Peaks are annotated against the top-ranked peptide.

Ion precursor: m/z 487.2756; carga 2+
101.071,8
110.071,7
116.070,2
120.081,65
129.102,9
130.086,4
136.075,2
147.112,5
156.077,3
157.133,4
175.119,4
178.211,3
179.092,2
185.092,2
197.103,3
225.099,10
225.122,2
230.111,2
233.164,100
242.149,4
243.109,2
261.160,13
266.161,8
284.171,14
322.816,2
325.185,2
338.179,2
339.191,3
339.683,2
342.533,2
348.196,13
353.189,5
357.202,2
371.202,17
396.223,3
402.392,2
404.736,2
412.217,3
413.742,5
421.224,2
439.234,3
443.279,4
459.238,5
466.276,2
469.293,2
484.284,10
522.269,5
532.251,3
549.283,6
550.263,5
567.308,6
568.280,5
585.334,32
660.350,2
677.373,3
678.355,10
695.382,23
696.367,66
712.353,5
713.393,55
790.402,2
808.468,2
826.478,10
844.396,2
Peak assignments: [(147.11, "y(1)"), (284.17, "y(2)"), (371.20, "y(3)"), (484.28, "y(4)"), (585.33, "y(5)"), (713.39, "y(6)"), (357.20, "y(6)++"), (826.48, "y(7)"), (413.74, "y(7)++"), (261.16, "b(2)"), (129.10, "y(1)-H2O"), (130.09, "y(1)-NH3"), (266.16, "y(2)-H2O"), (353.19, "y(3)-H2O"), (466.28, "y(4)-H2O"), (695.38, "y(6)-H2O"), (696.37, "y(6)-NH3"), (348.20, "y(6)-H2O++"), (808.47, "y(7)-H2O"), (404.74, "y(7)-H2O++"), (233.16, "a(2)"), (197.10, "int. SH-CO"), (225.10, "int. SH"), (230.11, "int. QT"), (242.15, "int. IQ"), (101.07, "Imm-Q"), (110.07, "Imm-H"), (120.08, "Imm-F")]
Call: FIQTLSHK
Chance of being right: 99%
PTMs: none
Chemical formula: C45H72N12O12
Calculated mass: 972.5393 Da
Error: -2.7 ppm
Share of listed intensity explained: 81%
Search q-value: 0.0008
Observed mass: 972.537 Da

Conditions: The study provides deep proteomes of cell line models used in SARS-CoV-2 research (Calu-3, Caco-2, ACE2-transfected A549, Vero E6) and follows proteome changes upon SARS-CoV-2 infection of Vero E6 cells. It also builds spectral libraries for DIA and PRM assays of viral proteins. The sample: material: cells. The proteins had been digested by trypsin. Measured on Orbitrap Fusion Lumos.